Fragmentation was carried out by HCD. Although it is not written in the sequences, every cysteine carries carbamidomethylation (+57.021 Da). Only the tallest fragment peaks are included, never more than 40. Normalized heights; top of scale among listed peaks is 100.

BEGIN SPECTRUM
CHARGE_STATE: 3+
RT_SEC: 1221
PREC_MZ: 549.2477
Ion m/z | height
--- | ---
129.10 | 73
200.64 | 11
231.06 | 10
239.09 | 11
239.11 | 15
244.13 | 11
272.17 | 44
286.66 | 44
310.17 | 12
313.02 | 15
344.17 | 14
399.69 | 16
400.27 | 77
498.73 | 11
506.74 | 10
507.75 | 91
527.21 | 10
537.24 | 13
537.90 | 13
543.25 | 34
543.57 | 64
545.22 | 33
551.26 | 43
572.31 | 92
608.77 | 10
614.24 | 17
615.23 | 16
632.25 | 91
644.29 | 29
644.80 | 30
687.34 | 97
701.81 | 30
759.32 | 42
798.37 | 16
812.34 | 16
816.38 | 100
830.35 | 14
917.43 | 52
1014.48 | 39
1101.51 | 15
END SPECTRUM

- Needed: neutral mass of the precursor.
  It comes to 1644.721 Da, via (m/z − 1.00728) × 3.

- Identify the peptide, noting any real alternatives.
  KDDADSPTEDGDKPR, probability 99%

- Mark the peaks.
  [(200.64, "y3^2"), (231.06, "internal DD"), (244.13, "b2"), (272.17, "y2"), (286.66, "y5^2"), (344.17, "y6^2"), (399.69, "y7-H2O^2"), (400.27, "y3"), (498.73, "y9-H2O^2"), (507.75, "y9^2"), (527.21, "b5-H2O"), (543.25, "prec-H2O^3"), (543.57, "prec-NH3^3"), (545.22, "b5"), (551.26, "y10^2"), (572.31, "y5"), (608.77, "y11^2"), (614.24, "b6-H2O"), (615.23, "b6-NH3"), (632.25, "b6"), (644.29, "y12^2"), (644.80, "y12^2 13C"), (687.34, "y6"), (701.81, "y13^2"), (759.32, "y14^2"), (798.37, "y7-H2O"), (812.34, "b8-H2O"), (816.38, "y7"), (830.35, "b8"), (917.43, "y8"), (1014.48, "y9"), (1101.51, "y10")]

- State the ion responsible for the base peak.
  The peak at m/z 816.38 belongs to y7, i.e. the last 7 residues (EDGDKPR), charge 1+.

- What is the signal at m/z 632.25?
  The ion observed at m/z 632.25 is b6. It represents the first 6 residues (KDDADS), charge 1+.